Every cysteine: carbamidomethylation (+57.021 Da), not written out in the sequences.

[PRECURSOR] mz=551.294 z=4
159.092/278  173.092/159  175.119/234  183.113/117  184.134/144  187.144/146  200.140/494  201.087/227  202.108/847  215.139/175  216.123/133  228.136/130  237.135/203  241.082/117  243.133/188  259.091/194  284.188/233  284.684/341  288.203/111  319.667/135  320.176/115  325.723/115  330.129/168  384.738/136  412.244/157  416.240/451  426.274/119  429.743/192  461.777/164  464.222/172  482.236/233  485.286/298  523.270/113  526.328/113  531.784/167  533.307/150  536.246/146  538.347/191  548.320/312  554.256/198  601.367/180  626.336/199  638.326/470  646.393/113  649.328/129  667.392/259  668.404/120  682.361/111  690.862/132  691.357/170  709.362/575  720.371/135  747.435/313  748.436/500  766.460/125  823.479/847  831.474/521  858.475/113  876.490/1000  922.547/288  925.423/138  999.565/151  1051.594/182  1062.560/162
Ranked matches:
1. HVASSVGALEAEEVGVEHLLR (confidence 99%)
Bond coverage: 14 of 20
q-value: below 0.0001
Source protein: MPN domain-containing protein (Esi_0209_0014, D7FQV6)
Protein's organism: Ectocarpus siliculosus
Measured neutral mass: 2201.147 Da
Assignments: 175.12 [y1], 228.14 [VGA internal], 237.14 [b2], 288.20 [y2], 319.67 [b7²⁺], 330.13 [EAE internal], 412.24 [y7²⁺], 461.78 [y8²⁺], 464.22 [b5-H2O], 482.24 [b5], 538.35 [y4], 626.34 [y11²⁺], 638.33 [b7], 667.39 [y5], 690.86 [y12²⁺], 691.36 [b8-H2O], 709.36 [b8], 766.46 [y6], 823.48 [y7], 922.55 [y8], 1051.59 [y9]

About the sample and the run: The origin of the sample is Ectocarpus siliculosus. Recorded for this sample: strain: Ec32; material: histones from isolated nuclei; extract: acid-extracted histones, SDS-PAGE gel band, protease digest. Digestion of the proteins employed trypsin. Fragmentation: HCD; instrument: Q Exactive HF-X.